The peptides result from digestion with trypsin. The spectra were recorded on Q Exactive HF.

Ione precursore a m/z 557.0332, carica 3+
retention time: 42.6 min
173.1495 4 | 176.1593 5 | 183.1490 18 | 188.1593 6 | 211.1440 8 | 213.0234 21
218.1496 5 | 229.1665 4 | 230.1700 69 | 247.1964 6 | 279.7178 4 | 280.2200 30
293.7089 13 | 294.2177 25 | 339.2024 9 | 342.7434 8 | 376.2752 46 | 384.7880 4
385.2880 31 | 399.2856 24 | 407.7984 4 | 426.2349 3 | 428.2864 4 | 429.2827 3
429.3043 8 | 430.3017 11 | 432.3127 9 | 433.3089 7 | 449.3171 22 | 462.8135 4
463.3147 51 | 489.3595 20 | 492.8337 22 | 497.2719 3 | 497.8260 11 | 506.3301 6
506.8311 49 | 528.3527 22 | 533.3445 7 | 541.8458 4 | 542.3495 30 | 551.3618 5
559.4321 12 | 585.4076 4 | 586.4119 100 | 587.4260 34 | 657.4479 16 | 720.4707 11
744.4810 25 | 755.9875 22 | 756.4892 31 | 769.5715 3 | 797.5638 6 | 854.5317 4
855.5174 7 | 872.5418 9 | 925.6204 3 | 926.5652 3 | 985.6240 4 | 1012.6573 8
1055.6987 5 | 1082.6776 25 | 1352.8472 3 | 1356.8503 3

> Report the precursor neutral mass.
The value is 1668.078 Da, the product of (m/z − 1.00728) and 3.

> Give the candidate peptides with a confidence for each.
1. [TMT6plex]-K[TMT6plex]PIQSAPLK[TMT6plex] 99%

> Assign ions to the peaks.
internal PI-CO at 183.1490; internal PI at 211.1440; tag ion at 230.1700; y3^2+ at 293.7089; b1^2+ at 294.2177; internal PIQ at 339.2024; b2^2+ at 342.7434; y1 at 376.2752; b3^2+ at 399.2856; internal PIQS at 426.2349; b4^2+ at 463.3147; y2 at 489.3595; internal PIQSA at 497.2719; b5-H2O^2+ at 497.8260; b5^2+ at 506.8311; b6-H2O^2+ at 533.3445; y8^2+ at 541.8458; b6^2+ at 542.3495; precursor-NH3^3+ at 551.3618; a1 at 559.4321; y3 at 586.4119; b1 at 587.4260; y4 at 657.4479; y5 at 744.4810; a3 at 769.5715; b3 at 797.5638; y6-H2O at 854.5317; y6-NH3 at 855.5174; y6 at 872.5418; b4 at 925.6204; y7 at 985.6240; b5 at 1012.6573; y8 at 1082.6776

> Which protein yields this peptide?
MICOS complex subunit MIC60 (IMMT, F6R6I2), residues 102 to 110.

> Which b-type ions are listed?
b1, b2, b3, b4, b5 and b6.

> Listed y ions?
y1, y2, y3, y4, y5, y6, y7 and y8.

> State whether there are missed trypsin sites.
Zero.